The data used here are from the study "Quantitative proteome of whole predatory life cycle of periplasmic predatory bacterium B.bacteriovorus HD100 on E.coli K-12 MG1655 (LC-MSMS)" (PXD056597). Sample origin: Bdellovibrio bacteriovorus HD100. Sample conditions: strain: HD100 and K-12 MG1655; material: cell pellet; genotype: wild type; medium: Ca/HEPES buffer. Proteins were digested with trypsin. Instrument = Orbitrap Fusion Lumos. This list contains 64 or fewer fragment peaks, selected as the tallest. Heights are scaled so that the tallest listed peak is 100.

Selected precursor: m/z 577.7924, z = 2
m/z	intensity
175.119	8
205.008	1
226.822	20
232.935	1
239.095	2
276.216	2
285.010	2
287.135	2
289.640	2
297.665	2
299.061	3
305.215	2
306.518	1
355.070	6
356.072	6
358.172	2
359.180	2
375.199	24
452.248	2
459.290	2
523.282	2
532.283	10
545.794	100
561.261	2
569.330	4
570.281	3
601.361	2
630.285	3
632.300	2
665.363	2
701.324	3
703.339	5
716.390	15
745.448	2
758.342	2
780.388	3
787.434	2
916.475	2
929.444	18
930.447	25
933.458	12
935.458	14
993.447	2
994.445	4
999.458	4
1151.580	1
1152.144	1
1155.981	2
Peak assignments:
  175.119 y1
  375.199 y3
  561.261 y5
  632.300 y6
  703.339 y7
  452.248 b1
  523.282 b2
  665.363 b4
  780.388 b5
  287.135 y2-NH3
  358.172 y3-NH3
  459.290 b2-CH4SO
  601.361 b4-CH4SO
  716.390 b5-CH4SO
  916.475 b7-CH4SO
  545.794 parent-CH4SO^2+
  305.215 tag ion
Best candidate: [+304.2071]-M[+15.9949]AAADAER
Posterior probability: 99%
Modified residues: a TMTpro tag on the N-terminus and oxidation on M1 | Monoisotopic mass: 1153.5722 Da | Intensity explained: 52% | Taxon: Bdellovibrio bacteriovorus | Observed mass: 1153.570 Da